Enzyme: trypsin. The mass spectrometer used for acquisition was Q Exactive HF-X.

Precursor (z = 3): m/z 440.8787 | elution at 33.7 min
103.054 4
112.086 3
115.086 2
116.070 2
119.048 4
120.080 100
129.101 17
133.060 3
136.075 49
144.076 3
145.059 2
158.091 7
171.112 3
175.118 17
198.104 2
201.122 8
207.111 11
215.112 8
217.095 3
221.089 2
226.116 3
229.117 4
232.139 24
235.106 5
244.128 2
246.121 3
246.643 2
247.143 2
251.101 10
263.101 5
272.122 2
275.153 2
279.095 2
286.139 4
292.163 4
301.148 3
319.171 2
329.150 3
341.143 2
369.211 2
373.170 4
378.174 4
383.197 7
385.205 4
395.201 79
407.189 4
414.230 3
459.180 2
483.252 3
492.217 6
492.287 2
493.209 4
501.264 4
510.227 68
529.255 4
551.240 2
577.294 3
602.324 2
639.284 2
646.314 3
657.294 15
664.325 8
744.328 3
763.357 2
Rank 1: YKDLGSFDYGR, 65% / YKDIGSFDYGR, 35%
Mass alone cannot separate the I and L versions.
Neutral mass: 1319.614 Da
Ion assignments for the first candidate: 175.118: y1 | 232.139: y2 | 395.201: y3 | 198.104: y3^2 | 510.227: y4 | 657.294: y5 | 329.150: y5^2 | 744.328: y6 | 292.163: b2 | 407.189: b3 | 577.294: b5 | 664.325: b6 | 158.091: y1-NH3 | 215.112: y2-NH3 | 378.174: y3-NH3 | 492.217: y4-H2O | 639.284: y5-H2O | 646.314: b6-H2O | 145.059: internal GS | 171.112: internal LG | 201.122: internal DL-CO | 207.111: internal SF-CO | 217.095: internal SF-H2O | 221.089: internal YG | 229.117: internal DL | 235.106: internal SF | 244.128: internal KD | 251.101: internal DY-CO | 263.101: internal FD | 279.095: internal DY | 286.139: internal DLG | 373.170: internal DLGS | 414.230: internal KDLG | 112.086: imm(R-NH3) | 120.080: imm(F) | 136.075: imm(Y)